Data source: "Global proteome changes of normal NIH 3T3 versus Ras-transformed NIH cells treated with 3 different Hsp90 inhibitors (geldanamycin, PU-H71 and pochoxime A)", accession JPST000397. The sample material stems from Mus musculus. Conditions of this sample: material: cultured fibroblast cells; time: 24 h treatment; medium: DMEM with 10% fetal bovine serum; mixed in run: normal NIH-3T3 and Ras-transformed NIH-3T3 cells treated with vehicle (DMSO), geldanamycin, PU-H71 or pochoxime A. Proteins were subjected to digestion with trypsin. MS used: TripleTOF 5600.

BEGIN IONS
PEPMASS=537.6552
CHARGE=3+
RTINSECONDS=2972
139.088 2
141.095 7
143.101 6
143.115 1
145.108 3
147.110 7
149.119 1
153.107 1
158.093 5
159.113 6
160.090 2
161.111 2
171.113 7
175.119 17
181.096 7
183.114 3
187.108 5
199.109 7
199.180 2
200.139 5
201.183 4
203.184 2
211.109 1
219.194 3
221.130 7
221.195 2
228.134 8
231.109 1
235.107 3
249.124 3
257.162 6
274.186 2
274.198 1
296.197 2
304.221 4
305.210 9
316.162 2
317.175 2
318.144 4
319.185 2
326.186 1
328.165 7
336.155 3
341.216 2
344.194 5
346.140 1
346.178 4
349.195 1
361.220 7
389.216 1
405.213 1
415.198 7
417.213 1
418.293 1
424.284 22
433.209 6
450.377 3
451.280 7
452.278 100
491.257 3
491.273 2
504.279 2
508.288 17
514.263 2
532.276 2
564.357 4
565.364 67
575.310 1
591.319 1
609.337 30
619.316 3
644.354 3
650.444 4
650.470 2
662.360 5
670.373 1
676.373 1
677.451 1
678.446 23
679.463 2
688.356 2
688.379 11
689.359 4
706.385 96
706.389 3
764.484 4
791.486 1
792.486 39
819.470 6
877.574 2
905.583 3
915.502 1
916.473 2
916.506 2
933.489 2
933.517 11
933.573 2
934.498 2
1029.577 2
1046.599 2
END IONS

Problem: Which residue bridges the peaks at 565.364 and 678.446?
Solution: A residue mass of 113.084, that of leucine or isoleucine (L/I), matches the observed gap of 113.082.

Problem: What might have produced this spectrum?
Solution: [+304.2054]-FILNLPTFSVR
Confidence: near certain
Lower-ranked matches: n/a

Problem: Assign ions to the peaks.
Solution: y1-NH3 158.09 | int. SV-CO 159.11 | int. PT-CO 171.11 | y1 175.12 | int. PT-H2O 181.10 | int. SV 187.11 | int. PT 199.11 | int. LN-CO 200.14 | int. TF-CO 221.13 | int. LN 228.13 | int. FS 235.11 | int. TF 249.12 | y2-NH3 257.16 | y2 274.19 | intact tag 305.21 | int. TFS-H2O 318.14 | int. PTF-H2O 328.17 | int. TFS 336.16 | int. ILN 341.22 | y3-NH3 344.19 | int. PTF 346.18 | y3 361.22 | a1 424.28 | int. PTFS 433.21 | b1 452.28 | y4-NH3 491.26 | y4 508.29 | int. PTFSV 532.28 | b2 565.36 | y5-H2O 591.32 | y5 609.34 | a3 650.44 | b3 678.45 | y6-H2O 688.38 | y6-NH3 689.36 | y6 706.39 | b4 792.49 | y7 819.47 | b5 905.58 | y8-H2O 915.50 | y8 933.52 | y9-NH3 1029.58 | y9 1046.60

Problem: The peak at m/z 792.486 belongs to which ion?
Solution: Peak m/z 792.486 -> b4: the first 4 residues (FILN), charge 1+.